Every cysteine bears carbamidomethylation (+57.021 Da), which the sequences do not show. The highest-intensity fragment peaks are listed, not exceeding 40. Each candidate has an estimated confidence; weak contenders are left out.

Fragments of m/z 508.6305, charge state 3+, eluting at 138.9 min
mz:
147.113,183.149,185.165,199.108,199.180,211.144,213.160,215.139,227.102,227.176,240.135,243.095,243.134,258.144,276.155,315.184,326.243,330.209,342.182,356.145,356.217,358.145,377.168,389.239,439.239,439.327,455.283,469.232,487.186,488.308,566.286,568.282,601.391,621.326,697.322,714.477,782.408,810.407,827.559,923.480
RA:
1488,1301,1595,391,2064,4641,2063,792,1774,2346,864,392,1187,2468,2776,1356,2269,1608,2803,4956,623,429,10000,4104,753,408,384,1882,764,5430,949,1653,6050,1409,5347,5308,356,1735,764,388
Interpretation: PLMPEEILLVLEK (prob. 99%)
Chemical formula: C71H122N14O20S | Monoisotopic mass: 1522.8681 Da | Error: +1.1 ppm | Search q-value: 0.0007 | Source protein: Transcriptional regulator (B9G79_04790, A0A1Z3N623) | Location: 108-120 | Species: Bdellovibrio bacteriovorus | Stretches of unproven order: P1-L2
Fragment annotation: 147.113 y1+, 183.149 a2+, 185.165 int LV-CO, 199.108 int PE-CO, 199.180 int IL-CO, 211.144 b2+, 213.160 int LV, 215.139 int EI-CO, 227.102 int PE, 227.176 int IL, 243.134 int EI, 258.144 y2-H2O+, 276.155 y2+, 326.243 int LLV, 342.182 b3+, 356.145 int PEE, 356.217 int EIL, 358.145 int MPE, 389.239 y3+, 439.239 b4+, 439.327 int ILLV, 455.283 int LVLE, 469.232 int PEEI, 487.186 int MPEE, 488.308 y4+, 568.282 b5+, 601.391 y5+, 697.322 b6+, 714.477 y6+, 782.408 a7+, 810.407 b7+, 827.559 y7+

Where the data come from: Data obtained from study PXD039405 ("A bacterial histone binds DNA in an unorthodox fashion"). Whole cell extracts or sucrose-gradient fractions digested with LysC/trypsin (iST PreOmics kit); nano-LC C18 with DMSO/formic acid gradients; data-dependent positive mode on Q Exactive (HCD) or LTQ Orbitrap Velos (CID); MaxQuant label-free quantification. Sample conditions: organism: Bdellovibrio bacteriovorus; material: cells; extract: whole cell extract; method: Q Exactive, HCD, 120 min gradient. Cleavage enzyme: trypsin. For these spectra the fragmentation method was HCD.